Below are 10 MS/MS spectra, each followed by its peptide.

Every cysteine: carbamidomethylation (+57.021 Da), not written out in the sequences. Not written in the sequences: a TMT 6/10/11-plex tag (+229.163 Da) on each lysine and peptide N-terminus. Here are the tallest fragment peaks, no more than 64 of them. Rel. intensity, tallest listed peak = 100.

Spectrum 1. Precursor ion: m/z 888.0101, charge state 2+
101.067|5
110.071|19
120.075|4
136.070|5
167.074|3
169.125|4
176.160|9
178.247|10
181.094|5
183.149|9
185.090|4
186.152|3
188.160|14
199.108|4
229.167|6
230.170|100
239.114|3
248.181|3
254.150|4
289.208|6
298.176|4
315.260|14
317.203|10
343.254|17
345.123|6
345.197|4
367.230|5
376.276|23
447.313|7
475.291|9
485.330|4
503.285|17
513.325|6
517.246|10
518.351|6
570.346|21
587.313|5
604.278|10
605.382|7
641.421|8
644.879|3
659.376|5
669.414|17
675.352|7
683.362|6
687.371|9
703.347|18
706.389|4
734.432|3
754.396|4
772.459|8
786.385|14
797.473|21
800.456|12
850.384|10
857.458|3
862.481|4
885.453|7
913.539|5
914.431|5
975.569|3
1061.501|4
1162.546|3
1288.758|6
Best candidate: LCPSLIQESAAK
Assignment confidence: 99%
Intensity explained: 44%
Bonds covered: 10 of 11
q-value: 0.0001
Order not fixed by the main ion series: P3-S4
Interpreted peaks: [(376.276, "y1"), (447.313, "y2"), (518.351, "y3"), (605.382, "y4"), (734.432, "y5"), (862.481, "y6"), (975.569, "y7"), (343.254, "b1"), (503.285, "b2"), (687.371, "b4"), (800.456, "b5"), (913.539, "b6"), (315.260, "a1"), (475.291, "a2"), (659.376, "a4"), (772.459, "a5"), (298.176, "PSL internal"), (345.123, "CPS internal"), (230.170, "whole tag")]

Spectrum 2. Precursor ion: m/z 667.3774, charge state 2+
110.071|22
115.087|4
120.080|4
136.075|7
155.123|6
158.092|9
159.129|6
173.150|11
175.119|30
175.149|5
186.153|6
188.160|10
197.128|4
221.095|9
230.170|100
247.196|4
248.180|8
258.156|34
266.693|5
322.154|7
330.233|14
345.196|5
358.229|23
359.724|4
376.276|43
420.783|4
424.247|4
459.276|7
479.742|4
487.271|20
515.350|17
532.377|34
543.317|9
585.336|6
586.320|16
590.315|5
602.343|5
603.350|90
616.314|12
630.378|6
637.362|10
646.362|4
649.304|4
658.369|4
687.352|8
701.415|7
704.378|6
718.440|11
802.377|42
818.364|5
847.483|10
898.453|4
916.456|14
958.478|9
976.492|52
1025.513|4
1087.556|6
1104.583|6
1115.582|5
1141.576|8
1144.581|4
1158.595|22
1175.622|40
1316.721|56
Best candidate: QEEADRK
Assignment confidence: 99%
Intensity explained: 40%
Bonds covered: 6 of 6
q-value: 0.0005
Order not fixed by the main ion series: none
Interpreted peaks: [(376.276, "y1"), (532.377, "y2"), (718.440, "y4"), (359.724, "y4 2+"), (847.483, "y5"), (424.247, "y5 2+"), (358.229, "b1"), (487.271, "b2"), (616.314, "b3"), (687.352, "b4"), (802.377, "b5"), (958.478, "b6"), (479.742, "b6 2+"), (515.350, "y2-NH3"), (630.378, "y3-NH3"), (701.415, "y4-NH3"), (330.233, "a1"), (459.276, "a2"), (658.369, "prec-H2O 2+"), (230.170, "whole tag")]

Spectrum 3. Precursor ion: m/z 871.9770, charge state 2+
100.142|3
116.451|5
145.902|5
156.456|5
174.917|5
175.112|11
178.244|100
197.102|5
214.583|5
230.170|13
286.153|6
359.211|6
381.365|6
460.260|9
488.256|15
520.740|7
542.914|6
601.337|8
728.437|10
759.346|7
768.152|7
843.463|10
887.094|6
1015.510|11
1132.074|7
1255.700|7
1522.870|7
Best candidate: EEILEGDQAILQR
Assignment confidence: 90%
Intensity explained: 32%
Bonds covered: 5 of 12
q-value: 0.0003
Order not fixed by the main ion series: L4-E5, G6-D7, Q8-R13
Interpreted peaks: [(728.437, "y6"), (1255.700, "y11"), (359.211, "b1"), (488.256, "b2"), (601.337, "b3"), (843.463, "b5"), (1015.510, "b7"), (286.153, "y2-NH3"), (460.260, "a2"), (230.170, "whole tag")]

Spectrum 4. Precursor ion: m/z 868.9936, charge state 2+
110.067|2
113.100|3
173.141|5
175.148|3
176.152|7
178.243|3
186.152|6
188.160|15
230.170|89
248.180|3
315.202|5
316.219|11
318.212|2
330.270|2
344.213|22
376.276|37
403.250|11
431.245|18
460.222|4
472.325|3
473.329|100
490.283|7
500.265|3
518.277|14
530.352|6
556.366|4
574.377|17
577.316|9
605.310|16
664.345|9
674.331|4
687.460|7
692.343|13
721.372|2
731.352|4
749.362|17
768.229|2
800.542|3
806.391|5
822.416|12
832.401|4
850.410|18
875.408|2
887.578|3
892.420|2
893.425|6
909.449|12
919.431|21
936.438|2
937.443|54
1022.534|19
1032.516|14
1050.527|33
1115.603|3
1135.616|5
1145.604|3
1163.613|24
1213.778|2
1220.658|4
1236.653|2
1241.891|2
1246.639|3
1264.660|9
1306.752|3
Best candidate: NSSSSGTSLLTPK
Assignment confidence: 99%
Intensity explained: 86%
Bonds covered: 12 of 12
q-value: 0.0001
Order not fixed by the main ion series: none
Interpreted peaks: [(376.276, "y1"), (473.329, "y2"), (574.377, "y3"), (687.460, "y4"), (800.542, "y5"), (887.578, "y6"), (1306.752, "y11"), (344.213, "b1"), (431.245, "b2"), (518.277, "b3"), (605.310, "b4"), (692.343, "b5"), (749.362, "b6"), (850.410, "b7"), (937.443, "b8"), (1050.527, "b9"), (1163.613, "b10"), (1264.660, "b11"), (556.366, "y3-H2O"), (500.265, "b3-H2O"), (674.331, "b5-H2O"), (731.352, "b6-H2O"), (832.401, "b7-H2O"), (919.431, "b8-H2O"), (1032.516, "b9-H2O"), (1145.604, "b10-H2O"), (1246.639, "b11-H2O"), (316.219, "a1"), (403.250, "a2"), (490.283, "a3"), (577.316, "a4"), (664.345, "a5"), (721.372, "a6"), (822.416, "a7"), (909.449, "a8"), (1022.534, "a9"), (1135.616, "a10"), (230.170, "whole tag")]

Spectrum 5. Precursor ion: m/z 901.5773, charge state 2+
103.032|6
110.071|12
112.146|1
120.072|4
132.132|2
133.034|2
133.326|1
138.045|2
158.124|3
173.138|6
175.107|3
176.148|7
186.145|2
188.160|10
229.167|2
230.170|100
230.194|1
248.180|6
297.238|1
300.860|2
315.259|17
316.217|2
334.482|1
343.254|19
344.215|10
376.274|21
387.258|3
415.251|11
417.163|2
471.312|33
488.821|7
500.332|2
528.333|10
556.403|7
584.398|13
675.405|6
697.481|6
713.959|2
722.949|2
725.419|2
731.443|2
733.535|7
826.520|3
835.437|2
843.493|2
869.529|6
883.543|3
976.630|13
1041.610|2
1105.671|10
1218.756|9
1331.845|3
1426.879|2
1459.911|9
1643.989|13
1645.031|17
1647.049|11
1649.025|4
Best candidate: IQILEGWKK
Assignment confidence: 99%
Intensity explained: 61%
Bonds covered: 8 of 8
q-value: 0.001
Order not fixed by the main ion series: none
Interpreted peaks: [(376.274, "y1"), (733.535, "y2"), (976.630, "y4"), (488.821, "y4 2+"), (1105.671, "y5"), (1218.756, "y6"), (1331.845, "y7"), (1459.911, "y8"), (343.254, "b1"), (471.312, "b2"), (584.398, "b3"), (697.481, "b4"), (826.520, "b5"), (883.543, "b6"), (1426.879, "b8"), (315.259, "a1"), (556.403, "a3"), (230.170, "whole tag")]

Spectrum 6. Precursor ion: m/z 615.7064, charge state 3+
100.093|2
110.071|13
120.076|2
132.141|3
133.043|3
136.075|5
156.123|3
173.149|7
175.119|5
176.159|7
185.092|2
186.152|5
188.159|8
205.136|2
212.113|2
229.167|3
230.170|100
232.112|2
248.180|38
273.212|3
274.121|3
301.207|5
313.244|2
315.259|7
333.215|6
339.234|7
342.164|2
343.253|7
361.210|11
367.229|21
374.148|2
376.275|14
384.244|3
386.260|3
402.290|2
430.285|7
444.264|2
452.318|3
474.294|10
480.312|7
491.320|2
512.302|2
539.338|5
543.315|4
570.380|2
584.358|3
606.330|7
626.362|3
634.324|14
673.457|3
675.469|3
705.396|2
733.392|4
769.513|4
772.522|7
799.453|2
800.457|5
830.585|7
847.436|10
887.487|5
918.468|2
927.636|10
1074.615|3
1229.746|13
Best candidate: MLCVNAPPKK
Assignment confidence: 99%
Intensity explained: 43%
Bonds covered: 8 of 9
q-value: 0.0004
Order not fixed by the main ion series: P8-K9
Interpreted peaks: [(376.275, "y1"), (830.585, "y3"), (927.636, "y4"), (361.210, "b1"), (474.294, "b2"), (634.324, "b3"), (733.392, "b4"), (847.436, "b5"), (918.468, "b6"), (333.215, "a1"), (606.330, "a3"), (705.396, "a4"), (374.148, "CVN internal"), (133.043, "C(cam) immonium"), (230.170, "whole tag")]

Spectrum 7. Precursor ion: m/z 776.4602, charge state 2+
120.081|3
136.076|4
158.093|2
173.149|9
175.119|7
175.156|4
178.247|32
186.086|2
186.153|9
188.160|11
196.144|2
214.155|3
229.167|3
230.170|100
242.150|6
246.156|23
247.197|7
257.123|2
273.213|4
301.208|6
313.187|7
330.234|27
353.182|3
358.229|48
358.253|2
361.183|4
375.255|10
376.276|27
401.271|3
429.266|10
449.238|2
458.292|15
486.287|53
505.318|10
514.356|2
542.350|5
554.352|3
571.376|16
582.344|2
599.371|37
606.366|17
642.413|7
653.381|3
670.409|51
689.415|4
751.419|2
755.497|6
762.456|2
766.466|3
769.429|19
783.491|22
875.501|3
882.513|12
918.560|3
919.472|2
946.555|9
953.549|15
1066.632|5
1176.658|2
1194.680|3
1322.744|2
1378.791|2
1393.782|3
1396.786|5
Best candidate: QQLALYTEK
Assignment confidence: 99%
Intensity explained: 73%
Bonds covered: 8 of 8
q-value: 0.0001
Order not fixed by the main ion series: none
Interpreted peaks: [(376.276, "y1"), (505.318, "y2"), (606.366, "y3"), (769.429, "y4"), (882.513, "y5"), (953.549, "y6"), (1066.632, "y7"), (358.229, "b1"), (486.287, "b2"), (599.371, "b3"), (670.409, "b4"), (783.491, "b5"), (946.555, "b6"), (751.419, "y4-H2O"), (582.344, "b3-NH3"), (653.381, "b4-NH3"), (766.466, "b5-NH3"), (330.234, "a1"), (458.292, "a2"), (571.376, "a3"), (642.413, "a4"), (755.497, "a5"), (918.560, "a6"), (214.155, "QL-CO internal"), (242.150, "QL internal"), (313.187, "QLA internal"), (449.238, "ALYT internal"), (136.076, "Y immonium"), (230.170, "whole tag")]

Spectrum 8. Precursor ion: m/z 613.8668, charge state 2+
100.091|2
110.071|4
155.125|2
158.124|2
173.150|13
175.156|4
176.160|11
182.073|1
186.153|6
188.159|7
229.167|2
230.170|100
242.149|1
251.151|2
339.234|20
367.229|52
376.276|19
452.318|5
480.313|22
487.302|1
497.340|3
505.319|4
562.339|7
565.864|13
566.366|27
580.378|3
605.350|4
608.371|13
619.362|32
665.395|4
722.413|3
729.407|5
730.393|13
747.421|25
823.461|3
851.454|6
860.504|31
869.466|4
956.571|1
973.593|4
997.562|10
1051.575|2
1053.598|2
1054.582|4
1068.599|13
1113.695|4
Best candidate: HLQGGEK
Assignment confidence: 99%
Intensity explained: 73%
Bonds covered: 6 of 6
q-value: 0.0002
Order not fixed by the main ion series: none
Interpreted peaks: [(376.276, "y1"), (505.319, "y2"), (562.339, "y3"), (619.362, "y4"), (747.421, "y5"), (860.504, "y6"), (367.229, "b1"), (480.313, "b2"), (608.371, "b3"), (665.395, "b4"), (722.413, "b5"), (851.454, "b6"), (729.407, "y5-H2O"), (730.393, "y5-NH3"), (339.234, "a1"), (452.318, "a2"), (580.378, "a3"), (823.461, "a6"), (605.350, "prec-NH3 2+"), (242.149, "LQ internal"), (110.071, "H immonium"), (230.170, "whole tag")]

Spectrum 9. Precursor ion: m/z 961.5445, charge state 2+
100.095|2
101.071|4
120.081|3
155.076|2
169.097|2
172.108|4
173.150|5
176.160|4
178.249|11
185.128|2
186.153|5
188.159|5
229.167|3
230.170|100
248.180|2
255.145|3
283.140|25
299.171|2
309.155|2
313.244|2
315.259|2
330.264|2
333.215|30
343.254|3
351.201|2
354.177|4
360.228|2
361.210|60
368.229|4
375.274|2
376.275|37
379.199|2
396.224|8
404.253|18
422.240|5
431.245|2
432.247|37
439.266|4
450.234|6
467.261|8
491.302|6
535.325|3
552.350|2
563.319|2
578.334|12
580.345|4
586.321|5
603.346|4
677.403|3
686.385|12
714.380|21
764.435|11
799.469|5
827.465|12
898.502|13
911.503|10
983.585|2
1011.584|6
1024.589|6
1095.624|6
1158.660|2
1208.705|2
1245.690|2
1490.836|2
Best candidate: MAPGQLALFSVSDK
Assignment confidence: 99%
Intensity explained: 84%
Bonds covered: 12 of 13
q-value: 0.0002
Order not fixed by the main ion series: P3-G4
Interpreted peaks: [(376.275, "y1"), (491.302, "y2"), (578.334, "y3"), (677.403, "y4"), (764.435, "y5"), (911.503, "y6"), (1024.589, "y7"), (1095.624, "y8"), (1208.705, "y9"), (1490.836, "y12"), (361.210, "b1"), (432.247, "b2"), (586.321, "b4"), (714.380, "b5"), (827.465, "b6"), (898.502, "b7"), (1011.584, "b8"), (1158.660, "b9"), (1245.690, "b10"), (333.215, "a1"), (404.253, "a2"), (686.385, "a5"), (799.469, "a6"), (983.585, "a8"), (169.097, "AP internal"), (185.128, "LA internal"), (283.140, "PGQ internal"), (299.171, "GQL internal"), (354.177, "APGQ internal"), (396.224, "PGQL internal"), (467.261, "PGQLA internal"), (580.345, "PGQLAL internal"), (101.071, "Q immonium"), (120.081, "F immonium"), (230.170, "whole tag")]

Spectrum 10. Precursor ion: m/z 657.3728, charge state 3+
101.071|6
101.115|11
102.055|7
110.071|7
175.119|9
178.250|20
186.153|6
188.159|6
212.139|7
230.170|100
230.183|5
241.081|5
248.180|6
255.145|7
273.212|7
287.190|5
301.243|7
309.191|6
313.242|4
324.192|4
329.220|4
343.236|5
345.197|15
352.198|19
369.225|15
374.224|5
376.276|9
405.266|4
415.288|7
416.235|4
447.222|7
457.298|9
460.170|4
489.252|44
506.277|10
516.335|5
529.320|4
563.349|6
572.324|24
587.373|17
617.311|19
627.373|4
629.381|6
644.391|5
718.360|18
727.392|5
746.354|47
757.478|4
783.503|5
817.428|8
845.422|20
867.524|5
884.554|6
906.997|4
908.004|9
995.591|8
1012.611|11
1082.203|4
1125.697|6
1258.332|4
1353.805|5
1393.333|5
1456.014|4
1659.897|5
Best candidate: GSDQEVIQTGKPPR
Assignment confidence: 99%
Intensity explained: 59%
Bonds covered: 11 of 13
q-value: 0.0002
Order not fixed by the main ion series: G10-K11
Interpreted peaks: [(175.119, "y1"), (369.225, "y3"), (783.503, "y5"), (884.554, "y6"), (1012.611, "y7"), (1125.697, "y8"), (563.349, "y8 2+"), (1353.805, "y10"), (287.190, "b1"), (374.224, "b2"), (489.252, "b3"), (617.311, "b4"), (746.354, "b5"), (845.422, "b6"), (255.145, "y2-NH3"), (352.198, "y3-NH3"), (867.524, "y6-NH3"), (995.591, "y7-NH3"), (718.360, "a5"), (817.428, "a6"), (460.170, "SDQE internal"), (516.335, "TGK internal"), (644.391, "QTGK internal"), (101.071, "Q immonium"), (102.055, "E immonium"), (230.170, "whole tag")]

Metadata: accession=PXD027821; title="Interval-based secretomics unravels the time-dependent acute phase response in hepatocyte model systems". Biological source: Homo sapiens. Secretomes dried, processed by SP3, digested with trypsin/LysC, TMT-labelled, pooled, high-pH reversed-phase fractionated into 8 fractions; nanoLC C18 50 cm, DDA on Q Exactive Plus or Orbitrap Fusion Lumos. Protease: trypsin.